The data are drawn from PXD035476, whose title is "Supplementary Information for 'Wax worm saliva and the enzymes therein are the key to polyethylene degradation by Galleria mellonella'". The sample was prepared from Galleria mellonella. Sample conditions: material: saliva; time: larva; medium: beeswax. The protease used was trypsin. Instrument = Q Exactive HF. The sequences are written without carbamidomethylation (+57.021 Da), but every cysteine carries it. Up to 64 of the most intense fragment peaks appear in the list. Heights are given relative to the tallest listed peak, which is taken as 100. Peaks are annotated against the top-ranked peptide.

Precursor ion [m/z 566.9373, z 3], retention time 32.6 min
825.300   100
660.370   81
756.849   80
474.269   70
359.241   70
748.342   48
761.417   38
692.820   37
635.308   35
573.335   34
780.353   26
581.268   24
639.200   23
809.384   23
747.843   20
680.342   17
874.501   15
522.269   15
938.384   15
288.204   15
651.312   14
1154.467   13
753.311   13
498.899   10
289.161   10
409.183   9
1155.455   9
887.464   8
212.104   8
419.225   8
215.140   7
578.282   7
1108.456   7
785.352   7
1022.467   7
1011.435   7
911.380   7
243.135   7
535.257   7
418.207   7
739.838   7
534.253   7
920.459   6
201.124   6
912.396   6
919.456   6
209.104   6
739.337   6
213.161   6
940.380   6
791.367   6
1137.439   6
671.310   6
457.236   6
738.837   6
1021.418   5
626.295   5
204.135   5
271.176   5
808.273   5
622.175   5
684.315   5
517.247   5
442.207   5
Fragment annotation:
288.204,y2 +LR
359.241,y3 +A
474.269,y4 +D
573.335,y5 +V
660.370,y6 +S
761.417,y7 +T
874.501,y8 +L
578.282,y11^2 +GSD[Cation:Na]
635.308,y12^2 +N
692.820,y13^2 +D
756.849,y14^2 +Q
825.300,b8
938.384,b9 +L
271.176,y2-NH3
457.236,y4-NH3
626.295,y12-H2O^2
747.843,y14-H2O^2
748.342,y14-NH3^2
808.273,b8-NH3
1021.418,b10-H2O
1108.456,b11-H2O
215.140,internal LT
Leading candidate: SVQDNGSDLTSVDALR with a sodium ion in place of a proton (+21.982 Da); the site is not settled (0.90)
Species: Galleria mellonella; Neutral mass: 1697.790 Da